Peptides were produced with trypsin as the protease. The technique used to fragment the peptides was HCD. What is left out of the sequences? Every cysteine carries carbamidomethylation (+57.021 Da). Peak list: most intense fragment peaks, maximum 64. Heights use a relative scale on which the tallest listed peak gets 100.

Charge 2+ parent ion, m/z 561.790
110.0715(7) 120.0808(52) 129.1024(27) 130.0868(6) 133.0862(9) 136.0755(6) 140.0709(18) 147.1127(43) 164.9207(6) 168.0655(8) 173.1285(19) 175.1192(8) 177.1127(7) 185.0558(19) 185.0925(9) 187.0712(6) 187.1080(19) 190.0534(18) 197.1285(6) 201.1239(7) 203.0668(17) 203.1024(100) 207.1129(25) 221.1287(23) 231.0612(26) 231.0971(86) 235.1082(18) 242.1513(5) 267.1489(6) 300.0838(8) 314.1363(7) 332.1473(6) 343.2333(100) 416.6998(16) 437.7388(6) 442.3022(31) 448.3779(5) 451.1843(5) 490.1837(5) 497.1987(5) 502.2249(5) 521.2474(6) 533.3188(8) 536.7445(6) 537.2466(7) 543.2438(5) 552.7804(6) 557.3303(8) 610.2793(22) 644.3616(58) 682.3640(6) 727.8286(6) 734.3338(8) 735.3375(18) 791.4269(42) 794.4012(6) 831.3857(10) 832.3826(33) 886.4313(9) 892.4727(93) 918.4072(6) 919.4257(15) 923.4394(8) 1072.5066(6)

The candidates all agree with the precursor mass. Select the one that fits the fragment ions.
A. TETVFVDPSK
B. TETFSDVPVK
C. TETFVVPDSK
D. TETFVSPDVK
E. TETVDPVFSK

B fits best. b and y ions that find a matching peak: 5 for A, 9 for B, 6 for C, 6 for D and 5 for E.

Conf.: 99%
Fragment annotation:
343.23 y3
203.10 a2
892.47 y8
231.10 b2
644.36 y6
120.08 immonium F
147.11 y1
791.43 y7
442.30 y4
129.10 y1-H2O
207.11 int(FS-CO)
185.06 int(SD-H2O)
235.11 int(FS)
203.07 int(SD)
557.33 y5
314.14 b3-H2O
437.74 y8-H2O++
130.09 y1-NH3
332.15 b3
197.13 int(VP)
552.78 p-H2O++
451.18 int(TFSD)